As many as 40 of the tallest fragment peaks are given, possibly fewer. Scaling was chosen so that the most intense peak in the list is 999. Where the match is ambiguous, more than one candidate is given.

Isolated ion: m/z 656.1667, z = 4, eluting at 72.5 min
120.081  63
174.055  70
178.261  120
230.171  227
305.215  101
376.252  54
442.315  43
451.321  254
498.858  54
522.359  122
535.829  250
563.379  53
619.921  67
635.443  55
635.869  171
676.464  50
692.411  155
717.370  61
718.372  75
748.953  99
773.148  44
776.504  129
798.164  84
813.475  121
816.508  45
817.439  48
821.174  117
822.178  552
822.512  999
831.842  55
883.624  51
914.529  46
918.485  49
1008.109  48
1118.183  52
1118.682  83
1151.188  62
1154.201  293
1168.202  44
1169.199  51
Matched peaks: 451.321: y1, 883.624: y2, 442.315: y2^2+, 498.858: y3^2+, 563.379: y4^2+, 619.921: y5^2+, 676.464: y6^2+, 776.504: y8^2+, 376.252: b1, 535.829: b4^2+, 635.869: b6^2+, 692.411: b7^2+, 748.953: b8^2+, 813.475: b9^2+, 120.081: immonium F, 305.215: cleaved tag
Leading candidate: [TMTpro]-AK[TMTpro]FDAELLEIK[TMTpro]K[TMTpro]
Conf.: 99%
Theoretical neutral mass: 2620.6310 Da | Precursor mass error: +2.6 ppm | Share of listed intensity explained: 34% | Cleavages seen: 8 of 11 | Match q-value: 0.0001 | Source protein: RWD domain-containing protein 1 (Rwdd1, Q9CQK7) | Position in protein: 156-167 | Measured neutral mass: 2620.638 Da

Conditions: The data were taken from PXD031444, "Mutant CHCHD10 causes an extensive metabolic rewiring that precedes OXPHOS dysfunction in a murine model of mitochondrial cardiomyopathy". The material is from Mus musculus. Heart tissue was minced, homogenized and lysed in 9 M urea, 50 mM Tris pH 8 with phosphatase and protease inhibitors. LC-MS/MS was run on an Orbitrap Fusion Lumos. Recorded for this sample: material: heart. Protease used: trypsin. The measurements used Orbitrap Fusion Lumos as the mass spectrometer and HCD for fragmentation.